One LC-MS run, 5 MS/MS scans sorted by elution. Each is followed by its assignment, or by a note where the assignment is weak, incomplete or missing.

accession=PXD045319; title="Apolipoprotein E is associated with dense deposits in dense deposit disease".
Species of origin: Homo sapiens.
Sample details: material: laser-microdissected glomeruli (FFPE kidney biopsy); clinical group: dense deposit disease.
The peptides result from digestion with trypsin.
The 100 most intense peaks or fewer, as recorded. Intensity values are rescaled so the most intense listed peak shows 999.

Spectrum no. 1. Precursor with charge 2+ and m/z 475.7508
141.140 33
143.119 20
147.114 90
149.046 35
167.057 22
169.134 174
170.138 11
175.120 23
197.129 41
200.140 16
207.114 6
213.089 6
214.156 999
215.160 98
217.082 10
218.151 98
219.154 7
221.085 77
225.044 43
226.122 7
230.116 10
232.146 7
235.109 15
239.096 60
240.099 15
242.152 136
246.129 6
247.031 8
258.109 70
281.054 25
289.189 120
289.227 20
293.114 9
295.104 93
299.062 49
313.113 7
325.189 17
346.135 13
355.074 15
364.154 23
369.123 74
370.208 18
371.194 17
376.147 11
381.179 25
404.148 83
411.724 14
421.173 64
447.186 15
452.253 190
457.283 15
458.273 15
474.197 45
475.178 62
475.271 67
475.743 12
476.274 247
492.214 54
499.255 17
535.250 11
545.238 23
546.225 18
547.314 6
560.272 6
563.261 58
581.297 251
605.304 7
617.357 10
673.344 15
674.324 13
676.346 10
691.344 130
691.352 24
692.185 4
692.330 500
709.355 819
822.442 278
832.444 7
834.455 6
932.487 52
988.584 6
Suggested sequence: [Carbamidomethyl]-ALQEYAAK 85%
Bonds covered: 7 of 7
Peaks accounted for: 147.11 y1+, 200.14 y2-H2O+, 207.11 int(YA-CO), 214.16 a2+, 215.16 a2+ 13C, 218.15 y2+, 219.15 y2+ 13C, 230.12 int(QE-CO), 235.11 int(YA), 240.10 int(QE-H2O), 242.15 b2+, 258.11 int(QE), 289.19 y3+, 293.11 int(EY), 364.15 int(EYA), 370.21 b3+, 371.19 int(LQE), 411.72 y7++, 421.17 int(QEY), 452.25 y4+, 492.21 int(QEYA), 499.26 b4+, 581.30 y5+, 691.34 y6-H2O+, 692.33 y6-NH3+, 709.36 y6+, 822.44 y7+

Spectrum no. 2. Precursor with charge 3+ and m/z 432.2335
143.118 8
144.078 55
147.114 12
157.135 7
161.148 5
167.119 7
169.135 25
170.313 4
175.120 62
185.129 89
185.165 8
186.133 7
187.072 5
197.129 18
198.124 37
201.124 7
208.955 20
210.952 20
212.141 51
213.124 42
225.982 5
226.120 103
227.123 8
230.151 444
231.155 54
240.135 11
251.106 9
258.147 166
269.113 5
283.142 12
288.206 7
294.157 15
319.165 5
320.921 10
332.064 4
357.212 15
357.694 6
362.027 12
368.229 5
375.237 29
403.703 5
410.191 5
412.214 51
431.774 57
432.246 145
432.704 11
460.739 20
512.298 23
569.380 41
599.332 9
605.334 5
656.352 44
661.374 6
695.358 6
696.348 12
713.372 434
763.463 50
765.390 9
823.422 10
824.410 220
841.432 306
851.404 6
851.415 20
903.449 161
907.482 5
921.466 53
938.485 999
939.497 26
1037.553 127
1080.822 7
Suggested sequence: [Carbamidomethyl]-SIVPQGGSHSLR 70%
Peaks accounted for: 169.14 int(VP-CO), 175.12 y1+, 197.13 int(VP), 198.12 int(PQ-CO), 201.12 int(SL), 226.12 int(PQ), 227.12 int(PQ) 13C, 230.15 a2+, 231.16 a2+ 13C, 240.14 b2-H2O+, 258.15 b2+, 283.14 int(PQG), 288.21 y2+, 357.21 b3+, 375.24 y3+, 412.21 y8-H2O++, 460.74 b9++, 512.30 y4+, 599.33 y5+, 656.35 y6+, 695.36 y7-H2O+, 696.35 y7-NH3+, 713.37 y7+, 765.39 b8-H2O+, 823.42 y8-H2O+, 824.41 y8-NH3+, 841.43 y8+, 921.47 y9-NH3+, 938.49 y9+, 1037.55 y10+

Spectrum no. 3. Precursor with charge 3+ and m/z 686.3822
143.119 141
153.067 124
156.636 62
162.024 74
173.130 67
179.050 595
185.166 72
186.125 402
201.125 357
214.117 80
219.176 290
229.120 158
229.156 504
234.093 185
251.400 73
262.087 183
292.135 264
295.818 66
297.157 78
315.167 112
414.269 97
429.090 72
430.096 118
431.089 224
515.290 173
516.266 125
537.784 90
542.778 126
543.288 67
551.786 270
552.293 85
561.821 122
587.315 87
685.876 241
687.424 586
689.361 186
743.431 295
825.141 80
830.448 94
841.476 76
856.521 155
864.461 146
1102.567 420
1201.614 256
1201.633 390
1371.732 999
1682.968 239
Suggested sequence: C[Carbamidomethyl]TLAEK[Methyl]LGGSAVISLEGKPL 30% or C[Carbamidomethyl]TLAE[Methyl]KLGGSAVISLEGKPL 5%
Positional isomers that this scan does not fully resolve.
Peaks accounted for, assuming the first: 229.16 y2+, 234.09 a2+, 262.09 b2+, 297.16 int(EGK-H2O), 315.17 int(EGK), 414.27 y4+, 516.27 b10++, 542.78 b11-H2O++, 551.79 b11++, 743.43 y7+, 830.45 b7+, 856.52 y8+, 1102.57 b11+, 1201.63 b12+, 1682.97 y17+

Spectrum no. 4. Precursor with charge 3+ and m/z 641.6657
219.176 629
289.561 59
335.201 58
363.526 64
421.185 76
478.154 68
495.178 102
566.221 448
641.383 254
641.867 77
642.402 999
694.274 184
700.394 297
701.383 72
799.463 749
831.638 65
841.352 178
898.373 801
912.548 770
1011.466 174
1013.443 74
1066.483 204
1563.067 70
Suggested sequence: unidentified

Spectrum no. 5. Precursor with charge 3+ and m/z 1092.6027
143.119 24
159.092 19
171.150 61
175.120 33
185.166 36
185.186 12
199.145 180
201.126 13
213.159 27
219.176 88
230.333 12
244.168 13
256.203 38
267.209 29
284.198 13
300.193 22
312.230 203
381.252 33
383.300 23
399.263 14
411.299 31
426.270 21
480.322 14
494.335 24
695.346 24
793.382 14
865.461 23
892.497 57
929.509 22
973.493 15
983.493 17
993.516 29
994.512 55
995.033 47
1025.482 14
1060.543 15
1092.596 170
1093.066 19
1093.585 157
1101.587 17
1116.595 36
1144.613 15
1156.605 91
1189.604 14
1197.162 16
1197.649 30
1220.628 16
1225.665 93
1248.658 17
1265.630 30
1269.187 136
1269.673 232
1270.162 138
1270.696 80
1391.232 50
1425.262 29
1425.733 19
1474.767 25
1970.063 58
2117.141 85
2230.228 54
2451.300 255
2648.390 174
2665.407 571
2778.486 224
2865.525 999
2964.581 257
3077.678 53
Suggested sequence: unknown